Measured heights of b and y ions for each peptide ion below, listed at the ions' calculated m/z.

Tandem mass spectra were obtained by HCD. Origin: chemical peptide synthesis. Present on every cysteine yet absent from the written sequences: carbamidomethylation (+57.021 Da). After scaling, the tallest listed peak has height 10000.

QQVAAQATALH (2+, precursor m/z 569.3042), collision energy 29
• 156.077 : 10000 y1
• 257.124 : 4041 b2
• 269.161 : 3030 y2
• 320.674 : 505 y6++
• 356.193 : 2020 b3
• 391.711 : 303 y8++
• 427.230 : 303 b4
• 441.246 : 3535 y4
• 498.267 : 303 b5
• 505.275 : 101 y10++
• 512.283 : 4849 y5
• 640.341 : 3738 y6
• 711.378 : 6665 y7
• 782.416 : 7778 y8
• 881.484 : 4749 y9
• 1009.543 : 202 y10

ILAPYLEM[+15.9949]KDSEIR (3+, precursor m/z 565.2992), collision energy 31
• 175.119 : 800 y1
• 227.175 : 6099 b2
• 288.203 : 2400 y2
• 298.213 : 700 b3
• 374.203 : 800 y6++
• 417.246 : 500 y3
• 447.721 : 400 y7++
• 504.278 : 1801 y4
• 512.242 : 300 y8++
• 568.784 : 2000 y9++
• 619.305 : 1400 y5
• 650.316 : 2200 y10++
• 698.842 : 10000 y11++
• 734.361 : 7402 y12++
• 747.400 : 1200 y6
• 790.903 : 1700 y13++
• 894.435 : 1100 y7
• 1023.478 : 1400 y8
• 1136.562 : 1000 y9
• 1299.625 : 500 y10

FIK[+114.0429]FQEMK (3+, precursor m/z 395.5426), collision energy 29
• 147.113 : 10000 y1
• 252.152 : 400 b3++
• 261.160 : 2400 b2
• 278.153 : 4500 y2
• 407.196 : 2000 y3
• 462.734 : 500 y6++
• 503.298 : 1200 b3
• 535.254 : 2400 y4
• 682.323 : 5298 y5
• 924.461 : 500 y6

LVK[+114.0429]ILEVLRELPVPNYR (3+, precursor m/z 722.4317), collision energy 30
• 175.119 : 200 y1
• 213.160 : 1000 b2
• 373.203 : 300 y6++
• 455.298 : 1801 b3
• 549.278 : 1000 y4
• 568.382 : 500 b4
• 572.317 : 400 y9++
• 589.885 : 300 b9++
• 628.859 : 500 y10++
• 648.346 : 200 y5
• 654.406 : 1000 b10++
• 678.393 : 1100 y11++
• 681.466 : 200 b5
• 710.948 : 900 b11++
• 742.915 : 2200 y12++
• 745.399 : 3899 y6
• 759.474 : 100 b12++
• 799.457 : 6201 y13++
• 809.009 : 100 b13++
• 810.508 : 200 b6
• 855.999 : 9399 y14++
• 858.483 : 200 y7
• 909.577 : 100 b7
• 977.068 : 10000 y15++
• 987.526 : 200 y8
• 1026.602 : 1000 y16++
• 1307.805 : 100 b10

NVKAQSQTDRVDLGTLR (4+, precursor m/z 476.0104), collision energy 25
• 175.119 : 400 y1
• 214.119 : 700 b2
• 223.640 : 100 y4++
• 271.158 : 100 b5++
• 288.203 : 300 y2
• 314.674 : 200 b6++
• 389.251 : 600 y3
• 413.251 : 200 b4
• 425.233 : 100 y11+++
• 446.272 : 1500 y4
• 448.229 : 700 b12+++
• 454.244 : 600 y12+++
• 465.280 : 400 y8++
• 496.930 : 100 y13+++
• 520.609 : 200 y14+++
• 522.793 : 1700 y9++
• 541.309 : 400 b5
• 559.356 : 700 y5
• 563.308 : 7500 y15+++
• 573.317 : 10000 y10++
• 596.331 : 1700 y16+++
• 628.341 : 600 b6
• 637.347 : 1801 y11++
• 671.839 : 1400 b12++
• 674.383 : 200 y6
• 680.863 : 1801 y12++
• 744.892 : 400 y13++
• 780.410 : 700 y14++

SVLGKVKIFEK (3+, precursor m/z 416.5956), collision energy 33
• 147.113 : 4199 y1
• 187.108 : 4700 b2
• 276.155 : 1700 y2
• 357.213 : 100 b4
• 382.239 : 300 y6++
• 413.281 : 600 b8++
• 423.224 : 4199 y3
• 446.287 : 2700 y7++
• 474.797 : 9600 y8++
• 531.340 : 10000 y9++
• 536.308 : 3101 y4
• 580.874 : 300 y10++
• 584.377 : 200 b6
• 664.403 : 3701 y5
• 763.471 : 4099 y6
• 891.566 : 600 y7
• 948.588 : 1801 y8

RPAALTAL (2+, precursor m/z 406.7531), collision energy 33
• 132.102 : 10000 y1
• 203.139 : 4597 y2
• 254.161 : 460 b2
• 255.163 : 230 b5++
• 304.187 : 115 y3
• 305.687 : 575 b6++
• 325.198 : 690 b3
• 396.235 : 6206 b4
• 509.319 : 5864 b5
• 610.367 : 8965 b6
• 681.404 : 6553 b7

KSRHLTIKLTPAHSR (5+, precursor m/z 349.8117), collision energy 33
• 175.119 : 3660 y1
• 200.109 : 2927 y3++
• 235.627 : 976 y4++
• 255.151 : 488 b4++
• 262.151 : 5855 y2
• 284.154 : 10000 y5++
• 311.693 : 610 b5++
• 334.677 : 2317 y6++
• 362.217 : 976 b6++
• 372.235 : 244 b3
• 399.210 : 5733 y3
• 418.759 : 610 b7++
• 455.267 : 488 y8++
• 470.247 : 5000 y4
• 482.806 : 122 b8++
• 509.294 : 244 b4
• 567.300 : 5733 y5
• 668.347 : 976 y6
• 723.426 : 244 b6
• 781.432 : 488 y7
• 836.510 : 488 b7

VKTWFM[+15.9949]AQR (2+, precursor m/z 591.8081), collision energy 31
• 175.119 : 900 y1
• 228.171 : 4299 b2
• 303.178 : 700 y2
• 329.218 : 1400 b3
• 374.215 : 500 y3
• 515.298 : 200 b4
• 521.250 : 800 y4
• 542.274 : 3601 y8++
• 668.318 : 3000 y5
• 854.398 : 3899 y6
• 955.445 : 10000 y7
• 1083.540 : 300 y8

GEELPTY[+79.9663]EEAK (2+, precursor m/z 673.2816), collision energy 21
• 147.113 : 200 y1
• 187.071 : 1600 b2
• 316.114 : 4199 b3
• 429.198 : 2900 b4
• 459.186 : 1500 y7++
• 515.728 : 1000 y8++
• 580.250 : 500 y9++
• 820.312 : 300 y6
• 917.365 : 10000 y7
• 1030.449 : 1000 y8
• 1159.492 : 100 y9

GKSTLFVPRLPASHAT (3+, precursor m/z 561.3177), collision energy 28
• 120.066 : 769 y1
• 186.124 : 8716 b2
• 191.103 : 1025 y2
• 273.156 : 1025 b3
• 328.162 : 769 y3
• 374.203 : 513 b4
• 415.194 : 256 y4
• 475.264 : 1282 y9++
• 487.287 : 769 b5
• 524.799 : 1025 y10++
• 583.283 : 513 y6
• 598.333 : 3076 y11++
• 634.356 : 513 b6
• 654.875 : 2307 y12++
• 677.896 : 2307 b13++
• 705.399 : 2820 y13++
• 733.424 : 513 b7
• 746.425 : 1025 b14++
• 748.915 : 10000 y14++
• 949.521 : 2307 y9
• 1048.590 : 513 y10
• 1195.658 : 256 y11

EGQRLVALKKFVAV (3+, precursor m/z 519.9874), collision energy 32
• 118.086 : 8779 y1
• 189.123 : 9512 y2
• 292.661 : 1464 b5++
• 342.195 : 1219 b6++
• 346.229 : 732 y6++
• 377.714 : 732 b7++
• 402.771 : 1464 y7++
• 438.289 : 2195 y8++
• 471.231 : 1464 b4
• 487.823 : 488 y9++
• 544.366 : 732 y10++
• 562.351 : 2439 b10++
• 563.355 : 2927 y5
• 584.315 : 4146 b5
• 635.885 : 4390 b11++
• 683.383 : 3660 b6
• 685.419 : 10000 b12++
• 686.445 : 1951 y12++
• 691.450 : 4146 y6
• 714.956 : 1464 y13++
• 720.938 : 10000 b13++
• 754.421 : 5122 b7
• 804.534 : 1708 y7
• 867.505 : 4146 b8
• 875.571 : 2195 y8
• 995.600 : 1464 b9